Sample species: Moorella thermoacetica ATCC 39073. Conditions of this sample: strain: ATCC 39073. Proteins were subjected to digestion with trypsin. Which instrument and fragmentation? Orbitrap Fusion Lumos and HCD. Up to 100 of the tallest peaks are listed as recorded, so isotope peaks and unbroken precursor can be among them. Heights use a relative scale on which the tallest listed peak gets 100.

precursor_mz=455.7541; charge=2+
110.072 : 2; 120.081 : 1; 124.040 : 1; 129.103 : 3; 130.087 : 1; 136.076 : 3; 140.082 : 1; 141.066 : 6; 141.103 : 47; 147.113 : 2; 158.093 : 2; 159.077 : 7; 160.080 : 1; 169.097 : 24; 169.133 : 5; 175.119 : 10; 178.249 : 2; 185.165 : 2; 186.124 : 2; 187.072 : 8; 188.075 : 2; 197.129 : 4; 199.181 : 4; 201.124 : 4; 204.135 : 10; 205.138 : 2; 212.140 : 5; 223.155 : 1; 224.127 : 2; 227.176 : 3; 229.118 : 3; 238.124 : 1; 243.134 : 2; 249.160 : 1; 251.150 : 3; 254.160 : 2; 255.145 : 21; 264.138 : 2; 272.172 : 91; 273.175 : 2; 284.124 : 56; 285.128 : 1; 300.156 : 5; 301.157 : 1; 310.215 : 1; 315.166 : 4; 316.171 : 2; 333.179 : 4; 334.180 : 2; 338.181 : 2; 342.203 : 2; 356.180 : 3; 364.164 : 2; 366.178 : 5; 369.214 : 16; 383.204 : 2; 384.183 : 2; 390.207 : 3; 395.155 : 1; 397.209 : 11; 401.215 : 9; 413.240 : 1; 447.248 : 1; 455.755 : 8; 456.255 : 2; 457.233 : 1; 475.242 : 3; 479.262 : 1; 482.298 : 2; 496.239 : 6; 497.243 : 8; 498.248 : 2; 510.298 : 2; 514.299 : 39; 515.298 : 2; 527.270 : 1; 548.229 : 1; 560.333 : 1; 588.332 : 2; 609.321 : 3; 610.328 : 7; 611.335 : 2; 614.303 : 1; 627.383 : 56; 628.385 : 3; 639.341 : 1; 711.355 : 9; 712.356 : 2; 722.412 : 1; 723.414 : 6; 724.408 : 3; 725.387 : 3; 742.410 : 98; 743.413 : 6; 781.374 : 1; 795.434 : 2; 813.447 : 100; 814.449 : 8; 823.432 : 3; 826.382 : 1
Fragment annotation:
a2: 141.103
y1-NH3: 158.093
int(AD-CO): 159.077
int(AD-CO) iso1: 160.080
b2: 169.097
y1: 175.119
int(AD): 187.072
int(AD) iso1: 188.075
int(IL-CO): 199.181
int(DI-CO): 201.124
int(IL): 227.176
int(DI): 229.118
int(LE): 243.134
y2-H2O: 254.160
y2-NH3: 255.145
y2: 272.172
y2 iso1: 273.175
b3: 284.124
b3 iso1: 285.128
int(ADI): 300.156
int(ADI) iso1: 301.157
int(DIL): 342.203
a4: 369.214
y3-H2O: 383.204
b4: 397.209
y3: 401.215
int(ADIL): 413.240
parent(2+): 455.755
parent(2+) iso1: 456.255
a5: 482.298
b5: 510.298
y4: 514.299
y4 iso1: 515.298
y5: 627.383
y5 iso1: 628.385
b6: 639.341
y6-NH3: 725.387
y6: 742.410
y6 iso1: 743.413
y7-H2O: 795.434
y7: 813.447
y7 iso1: 814.449
ID: PADILEPR
Certainty: 0.99
Close rivals: n/a
Modified residues: none; Elemental formula: C40H67N11O13; Calculated monoisotopic mass: 909.4920 Da; Share of listed intensity explained: 81%; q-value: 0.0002